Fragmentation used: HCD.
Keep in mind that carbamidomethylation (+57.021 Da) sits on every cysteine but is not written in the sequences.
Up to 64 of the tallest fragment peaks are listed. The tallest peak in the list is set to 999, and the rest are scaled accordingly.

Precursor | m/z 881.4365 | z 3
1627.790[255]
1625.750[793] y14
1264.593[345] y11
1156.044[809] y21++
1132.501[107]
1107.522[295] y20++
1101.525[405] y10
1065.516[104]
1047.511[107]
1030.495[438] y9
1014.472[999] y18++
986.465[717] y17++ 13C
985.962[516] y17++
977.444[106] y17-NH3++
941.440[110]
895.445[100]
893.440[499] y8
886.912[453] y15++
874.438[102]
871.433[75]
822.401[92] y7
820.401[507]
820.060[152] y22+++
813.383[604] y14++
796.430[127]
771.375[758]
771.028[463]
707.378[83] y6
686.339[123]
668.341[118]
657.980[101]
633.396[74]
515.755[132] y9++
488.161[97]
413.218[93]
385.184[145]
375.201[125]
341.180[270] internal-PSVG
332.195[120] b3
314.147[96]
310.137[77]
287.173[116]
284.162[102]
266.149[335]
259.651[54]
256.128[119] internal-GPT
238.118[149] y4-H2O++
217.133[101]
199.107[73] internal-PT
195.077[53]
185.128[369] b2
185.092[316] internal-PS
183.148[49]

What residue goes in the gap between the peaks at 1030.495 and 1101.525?
The match is alanine (A): gap 71.030, residue mass 71.037.

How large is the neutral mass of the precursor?
Evaluating 3 × (m/z − 1.00728) gives 2641.288 Da.

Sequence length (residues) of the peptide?
Peptide length = 24 residues.

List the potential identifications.
LAFPSVGPTFPTYYAHADTLCSVK
Posterior probability: 99%